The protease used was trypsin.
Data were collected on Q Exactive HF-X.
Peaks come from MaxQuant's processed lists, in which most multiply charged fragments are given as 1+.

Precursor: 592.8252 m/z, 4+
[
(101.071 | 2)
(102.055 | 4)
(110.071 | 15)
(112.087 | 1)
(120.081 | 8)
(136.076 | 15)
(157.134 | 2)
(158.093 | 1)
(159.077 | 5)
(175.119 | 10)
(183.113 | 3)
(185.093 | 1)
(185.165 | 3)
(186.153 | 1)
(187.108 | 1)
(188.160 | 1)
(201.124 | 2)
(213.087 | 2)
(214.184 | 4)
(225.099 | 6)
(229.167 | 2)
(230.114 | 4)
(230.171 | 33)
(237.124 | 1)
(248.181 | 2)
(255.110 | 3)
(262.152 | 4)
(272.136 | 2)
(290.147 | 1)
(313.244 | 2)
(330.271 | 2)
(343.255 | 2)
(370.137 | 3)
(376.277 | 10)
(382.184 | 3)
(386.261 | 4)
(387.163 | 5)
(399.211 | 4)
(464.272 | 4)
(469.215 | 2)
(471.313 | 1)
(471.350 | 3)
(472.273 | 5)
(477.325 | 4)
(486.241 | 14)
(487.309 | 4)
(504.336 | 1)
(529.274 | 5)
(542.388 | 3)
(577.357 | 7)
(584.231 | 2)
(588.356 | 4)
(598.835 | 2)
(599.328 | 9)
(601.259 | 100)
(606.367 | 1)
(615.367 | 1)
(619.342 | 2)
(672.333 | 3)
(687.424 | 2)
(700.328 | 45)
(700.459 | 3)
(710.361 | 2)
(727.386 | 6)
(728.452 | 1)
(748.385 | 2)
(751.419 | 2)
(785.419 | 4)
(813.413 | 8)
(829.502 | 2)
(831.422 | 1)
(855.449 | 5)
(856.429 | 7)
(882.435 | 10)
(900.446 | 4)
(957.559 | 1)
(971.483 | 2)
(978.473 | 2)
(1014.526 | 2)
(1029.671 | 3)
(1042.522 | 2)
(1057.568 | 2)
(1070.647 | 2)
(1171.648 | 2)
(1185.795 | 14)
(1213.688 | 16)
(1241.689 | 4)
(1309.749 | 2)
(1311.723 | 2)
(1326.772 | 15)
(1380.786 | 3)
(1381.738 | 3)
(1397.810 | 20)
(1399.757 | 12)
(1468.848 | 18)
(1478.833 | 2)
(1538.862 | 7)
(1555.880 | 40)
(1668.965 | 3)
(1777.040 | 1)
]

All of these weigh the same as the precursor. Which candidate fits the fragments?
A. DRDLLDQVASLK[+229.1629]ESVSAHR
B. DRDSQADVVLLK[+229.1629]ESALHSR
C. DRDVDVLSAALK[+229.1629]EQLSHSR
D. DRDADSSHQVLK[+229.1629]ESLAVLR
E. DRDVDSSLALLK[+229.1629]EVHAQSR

DRDVDVLSAALK[+229.1629]EQLSHSR, choice C.

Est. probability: 0.98
Labelled peaks: {"b5": 601.259, "b6": 700.328, "y12": 1555.880, "tag ion": 230.171, "y10": 1397.810, "y11": 1468.848, "y8": 1213.688, "y9": 1326.772, "H immonium": 110.071, "y4": 486.241, "b8-H2O": 882.435, "y1": 175.119, "y5": 599.328, "b7": 813.413, "y7": 856.429, "y12-NH3": 1538.862, "y6": 727.386, "internal-SH": 225.099, "internal-SA": 159.077, "b3": 387.163, "internal-SAA": 230.114, "y2": 262.152, "y3": 399.211, "a7": 785.419, "b8": 900.446, "internal-K[+229.1629]E": 487.309, "E immonium": 102.055, "y13": 1668.965, "internal-ALK[+229.1629]": 542.388, "internal-LS-H2O": 183.113, "b2-NH3": 255.110, "y10-NH3": 1380.786, "b3-NH3": 370.137, "internal-LK[+229.1629]": 471.350, "y3-NH3": 382.184, "a6": 672.333, "b2": 272.136, "y6-NH3": 710.361, "Q immonium": 101.071, "b5-NH3": 584.231, "y9-NH3": 1309.749, "y4-NH3": 469.215, "b9": 971.483, "a10": 1014.526, "internal-LS": 201.124, "b10": 1042.522, "y8-NH3++": 598.835, "internal-LK[+229.1629]EQ": 728.452, "internal-K[+229.1629]EQ": 615.367, "y1-NH3": 158.093, "R-NH3 immonium": 112.087}